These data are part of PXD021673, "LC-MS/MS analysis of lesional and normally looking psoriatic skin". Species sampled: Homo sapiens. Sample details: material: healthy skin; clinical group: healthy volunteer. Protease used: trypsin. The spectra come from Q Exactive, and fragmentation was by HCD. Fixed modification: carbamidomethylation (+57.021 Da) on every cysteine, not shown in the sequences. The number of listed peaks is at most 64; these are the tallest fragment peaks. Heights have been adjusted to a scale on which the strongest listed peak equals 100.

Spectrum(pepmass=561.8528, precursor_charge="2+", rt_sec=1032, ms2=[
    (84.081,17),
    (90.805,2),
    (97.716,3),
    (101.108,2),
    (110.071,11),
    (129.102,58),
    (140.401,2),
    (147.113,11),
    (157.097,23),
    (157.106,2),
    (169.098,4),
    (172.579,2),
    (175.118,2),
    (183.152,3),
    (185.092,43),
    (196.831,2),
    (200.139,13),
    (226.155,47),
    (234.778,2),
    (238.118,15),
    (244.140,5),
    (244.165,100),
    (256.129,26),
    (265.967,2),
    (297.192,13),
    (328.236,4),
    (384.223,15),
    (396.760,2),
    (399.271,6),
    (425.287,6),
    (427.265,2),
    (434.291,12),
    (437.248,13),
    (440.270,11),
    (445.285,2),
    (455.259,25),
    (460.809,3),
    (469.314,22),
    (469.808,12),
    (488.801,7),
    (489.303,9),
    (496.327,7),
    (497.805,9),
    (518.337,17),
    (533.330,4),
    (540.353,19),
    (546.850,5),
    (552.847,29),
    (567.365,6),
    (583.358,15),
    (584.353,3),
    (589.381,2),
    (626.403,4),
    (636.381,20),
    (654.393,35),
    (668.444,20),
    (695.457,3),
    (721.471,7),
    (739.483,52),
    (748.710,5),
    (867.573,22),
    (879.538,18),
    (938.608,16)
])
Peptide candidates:
- SPAKAKAPKPK: 0.99
PTMs: none; Formula: C51H91N15O13; Monoisotopic mass: 1121.6921 Da; Matched intensity: 89%; Backbone bonds with an ion: 9 of 10; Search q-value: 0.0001; Protein match: Histone H1.3 (H1-3, P16402); Protein positions: 189-199; Order not shown by the fragments: P8-K9
Fragment assignments: 84.081 imm(K-NH3), 101.108 imm(K), 129.102 y1-H2O, 147.113 y1, 157.097 a2, 169.098 int(PA), 185.092 b2, 200.139 int(AK), 226.155 y2-H2O, 238.118 b3-H2O, 244.165 y2, 256.129 b3, 297.192 int(PAK), 328.236 int(KAK), 384.223 b4, 399.271 int(AKAK), 425.287 int(KAPK), 427.265 a5, 434.291 y8++, 437.248 b5-H2O, 440.270 b9++, 455.259 b5, 469.314 y4, 469.808 y9++, 488.801 b10++, 489.303 b10++ iso1, 496.327 int(PAKAK), 518.337 y10++, 540.353 y5, 552.847 p-H2O++, 583.358 b6, 636.381 b7-H2O, 654.393 b7, 668.444 y6, 739.483 y7, 867.573 y8, 879.538 b9, 938.608 y9